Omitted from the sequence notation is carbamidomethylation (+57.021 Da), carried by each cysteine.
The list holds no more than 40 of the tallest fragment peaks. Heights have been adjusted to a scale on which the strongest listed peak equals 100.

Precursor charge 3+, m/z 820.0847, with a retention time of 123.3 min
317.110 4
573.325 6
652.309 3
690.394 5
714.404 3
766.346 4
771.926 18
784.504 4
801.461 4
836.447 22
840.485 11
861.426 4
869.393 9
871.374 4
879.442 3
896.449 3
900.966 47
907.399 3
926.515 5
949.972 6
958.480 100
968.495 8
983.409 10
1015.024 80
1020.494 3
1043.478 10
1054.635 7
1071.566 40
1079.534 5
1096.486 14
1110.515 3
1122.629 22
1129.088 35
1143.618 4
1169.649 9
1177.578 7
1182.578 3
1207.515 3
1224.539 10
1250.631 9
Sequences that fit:
  NSDLLDEEYTRPVGGSVSGPLPR - probable
Mods: none
Calculated mass: 2457.2136 Da
Mass error: +7.6 ppm
Species: Toxoplasma gondii
Observed mass: 2457.232 Da
Stretches of unproven order: N1-S2, T10-R11, P12-V13, G14-R23
Peaks accounted for:
958.480 y18++
1015.024 y19++
900.966 y17++
1071.566 y20++
1129.088 y21++
1122.629 y12
836.447 y16++
771.926 y15++
949.972 y18-NH3++
690.394 y14++
926.515 y10
317.110 b3

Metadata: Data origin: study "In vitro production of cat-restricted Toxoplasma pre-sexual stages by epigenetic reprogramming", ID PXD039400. The study covers Homo sapiens and Toxoplasma gondii RH. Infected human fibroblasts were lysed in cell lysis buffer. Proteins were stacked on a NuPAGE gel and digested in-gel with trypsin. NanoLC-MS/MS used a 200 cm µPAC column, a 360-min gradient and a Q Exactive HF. Recorded for this sample: strain: RH AP2XII-1 mAID / AP2XI-2 mAID; material: infected human foreskin fibroblast cells; genotype: AP2XII-1 and AP2XI-2 conditional double knockdown (auxin-inducible degron); treatment: indole-3-acetic acid (AP2 depletion); time: 48 h; medium: DMEM with 10% fetal bovine serum. Protein digestion was performed with trypsin. Acquisition instrument: Q Exactive HF.